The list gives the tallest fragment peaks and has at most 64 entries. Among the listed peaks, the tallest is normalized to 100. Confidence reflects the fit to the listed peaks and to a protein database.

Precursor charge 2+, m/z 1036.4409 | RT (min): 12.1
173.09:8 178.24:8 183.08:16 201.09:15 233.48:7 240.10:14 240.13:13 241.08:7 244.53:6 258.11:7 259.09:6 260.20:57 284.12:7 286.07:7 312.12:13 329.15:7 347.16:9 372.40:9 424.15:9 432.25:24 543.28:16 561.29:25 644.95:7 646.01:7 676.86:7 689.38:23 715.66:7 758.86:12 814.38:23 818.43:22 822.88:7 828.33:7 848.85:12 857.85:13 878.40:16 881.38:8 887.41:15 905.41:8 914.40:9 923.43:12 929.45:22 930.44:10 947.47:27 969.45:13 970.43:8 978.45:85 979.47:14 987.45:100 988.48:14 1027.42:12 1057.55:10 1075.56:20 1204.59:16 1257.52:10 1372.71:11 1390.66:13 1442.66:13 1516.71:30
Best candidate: EAEQGS[Phospho]GEEKEEKEGDLK
Reliability: 99%
Modifications: phosphorylation on S6; Calculated mass: 2070.8631 Da; Mass error: +2.0 ppm; Bonds covered: 10 of 17; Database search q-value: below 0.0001
Ion assignments:
260.20	y2
432.25	y4
561.29	y5
689.38	y6
818.43	y7
947.47	y8
1075.56	y9
1204.59	y10
1390.66	y12
201.09	b2
543.28	y5-18
929.45	y8-18
930.44	y8-17
1057.55	y9-18
1516.71	y14-98
758.86	y14-98^2
822.88	y15-98^2
887.41	y16-98^2
183.08	b2-18
312.12	b3-18
857.85	b16-98^2
914.40	b17-98^2
173.09	a2
987.45	prec-98^2
1027.42	prec-18^2
240.10	int(EQ-18)
241.08	int(EE-18)
258.11	int(EQ)
259.09	int(EE)
329.15	int(AEQ)

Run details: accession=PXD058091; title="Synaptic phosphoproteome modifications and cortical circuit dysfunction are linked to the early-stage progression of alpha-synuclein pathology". Sampled organism(s): Mus musculus. The sample: strain: C57; material: sensorimotor cortex homogenate; treatment: monomeric alpha-synuclein (control); time: 3 months post-injection; extract: phosphopeptide enrichment (PolyMAC). Cleavage enzyme: trypsin. Spectra from Orbitrap Fusion Lumos, fragmentation method HCD.